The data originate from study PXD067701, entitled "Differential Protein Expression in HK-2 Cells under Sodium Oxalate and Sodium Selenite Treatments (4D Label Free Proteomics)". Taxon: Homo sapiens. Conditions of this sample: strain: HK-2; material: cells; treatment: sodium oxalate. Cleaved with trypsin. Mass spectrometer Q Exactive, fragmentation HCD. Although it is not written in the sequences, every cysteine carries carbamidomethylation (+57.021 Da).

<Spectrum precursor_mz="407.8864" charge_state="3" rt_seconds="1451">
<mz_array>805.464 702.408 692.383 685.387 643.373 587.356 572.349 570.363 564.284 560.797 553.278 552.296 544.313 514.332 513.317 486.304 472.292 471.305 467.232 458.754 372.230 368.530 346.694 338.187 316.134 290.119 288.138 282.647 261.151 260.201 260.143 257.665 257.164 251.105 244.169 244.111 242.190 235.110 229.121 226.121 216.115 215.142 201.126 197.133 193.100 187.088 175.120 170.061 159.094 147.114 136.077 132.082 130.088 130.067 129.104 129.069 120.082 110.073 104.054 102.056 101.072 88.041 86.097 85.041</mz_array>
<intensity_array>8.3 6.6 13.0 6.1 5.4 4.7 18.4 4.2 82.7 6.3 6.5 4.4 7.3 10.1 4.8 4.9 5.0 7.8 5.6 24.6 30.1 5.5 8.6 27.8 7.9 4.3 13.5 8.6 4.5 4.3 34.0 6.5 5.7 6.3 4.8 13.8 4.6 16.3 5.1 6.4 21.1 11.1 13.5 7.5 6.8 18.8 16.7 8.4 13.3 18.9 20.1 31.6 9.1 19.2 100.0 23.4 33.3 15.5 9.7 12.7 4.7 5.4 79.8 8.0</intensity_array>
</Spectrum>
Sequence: TWELKPEYR (0.99)
Modifications: none | Mass error: +15.0 ppm | Bond coverage: 8 of 8 | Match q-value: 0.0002 | Protein: General transcription factor IIF subunit 2 (GTF2F2, P13984) | Residues: 232-240 | Organism: Homo sapiens | Peptide ends: one end was not made by the enzyme
Assignments: 175.120 [y1+], 338.187 [y2+], 467.232 [y3+], 564.284 [y4+], 282.647 [y4++], 692.383 [y5+], 346.694 [y5++], 805.464 [y6+], 560.797 [y8++], 288.138 [b2+], 458.754 [y7-H2O++], 552.296 [y8-NH3++], 260.143 [a2+], 86.097 [immonium L/I], 102.056 [immonium E], 136.077 [immonium Y], 159.094 [immonium W]